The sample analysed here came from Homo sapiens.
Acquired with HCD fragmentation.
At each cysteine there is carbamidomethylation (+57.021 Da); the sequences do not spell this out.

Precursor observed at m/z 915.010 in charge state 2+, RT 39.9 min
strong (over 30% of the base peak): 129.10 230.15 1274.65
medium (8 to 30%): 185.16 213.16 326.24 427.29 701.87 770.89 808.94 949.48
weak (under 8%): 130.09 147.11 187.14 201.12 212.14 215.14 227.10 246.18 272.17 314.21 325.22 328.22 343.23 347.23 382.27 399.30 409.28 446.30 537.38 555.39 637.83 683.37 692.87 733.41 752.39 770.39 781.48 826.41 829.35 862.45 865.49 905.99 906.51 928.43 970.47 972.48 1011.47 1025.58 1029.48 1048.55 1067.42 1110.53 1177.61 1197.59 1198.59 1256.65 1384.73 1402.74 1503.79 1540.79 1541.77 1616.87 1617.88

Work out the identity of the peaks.
y12 1274.65, int(TK) 230.15, y1-H2O 129.10, b2 213.16, b4 427.29, a2 185.16, b3 326.24, y13²⁺ 701.87, y15²⁺ 808.94, y9 949.48, y13 1402.74, y3 347.23, int(LTK) 343.23, y14 1503.79, int(LT) 215.14, y1 147.11, y12²⁺ 637.83, y7 733.41, y12-H2O 1256.65, y10 1048.55, int(TK-H2O) 212.14, y2 246.18, y4 446.30, int(VT) 201.12, y14²⁺ 752.39, b4-H2O 409.28, int(LTK-H2O) 325.22, b5 555.39, p-NH3²⁺ 906.51, b5-H2O 537.38, a4 399.30, y1-NH3 130.09, y15 13C 1617.88, y8 862.45, y13-H2O 1384.73, int(LT-CO) 187.14, y15 1616.87, y13-H2O²⁺ 692.87, b13-H2O²⁺ 683.37, int(ILT) 328.22, b7 781.48, y16²⁺ 865.49, int(PE) 227.10

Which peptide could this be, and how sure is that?
VILTKPEVSEGTEVTVK
Estimated probability: 0.90

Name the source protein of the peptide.
Intercellular adhesion molecule 1 (ICAM1, P05362), residues 315 to 331.

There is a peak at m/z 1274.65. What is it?
The signal at m/z 1274.65 corresponds to y12, namely the last 12 residues (PEVSEGTEVTVK), charge 1+.